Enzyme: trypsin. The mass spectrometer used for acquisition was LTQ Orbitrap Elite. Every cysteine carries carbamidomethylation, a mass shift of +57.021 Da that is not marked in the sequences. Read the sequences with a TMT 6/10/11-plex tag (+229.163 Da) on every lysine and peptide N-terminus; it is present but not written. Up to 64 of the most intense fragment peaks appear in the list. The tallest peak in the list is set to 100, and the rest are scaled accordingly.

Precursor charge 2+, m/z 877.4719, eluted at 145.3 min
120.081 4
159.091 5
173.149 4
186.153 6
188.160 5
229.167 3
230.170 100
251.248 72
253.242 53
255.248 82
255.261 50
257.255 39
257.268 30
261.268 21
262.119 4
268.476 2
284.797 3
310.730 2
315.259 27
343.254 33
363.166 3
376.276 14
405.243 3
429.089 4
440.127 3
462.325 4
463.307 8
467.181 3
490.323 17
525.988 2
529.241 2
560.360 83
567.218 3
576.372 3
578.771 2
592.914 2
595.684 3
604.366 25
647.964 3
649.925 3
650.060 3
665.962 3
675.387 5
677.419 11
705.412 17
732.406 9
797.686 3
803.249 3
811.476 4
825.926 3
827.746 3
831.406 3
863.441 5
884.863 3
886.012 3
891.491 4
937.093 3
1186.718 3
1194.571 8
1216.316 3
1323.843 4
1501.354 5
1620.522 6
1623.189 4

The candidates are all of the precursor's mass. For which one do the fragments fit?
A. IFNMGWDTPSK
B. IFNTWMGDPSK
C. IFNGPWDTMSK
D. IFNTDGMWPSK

B = IFNTWMGDPSK. The b and y ions that match come to 7 for A, 12 for B, 5 for C and 8 for D.

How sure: 99%
Interpreted peaks: tag ion 230.170, y3 560.360, b1 343.254, a1 315.259, b3 604.366, b4 705.412, b2 490.323, y1 376.276, a4 677.419, y5 732.406, b8 1194.571, y2 463.307, y6 863.441, y4 675.387, immonium W 159.091, b5 891.491, a2 462.325, immonium F 120.081, int. FNT 363.166, a3 576.372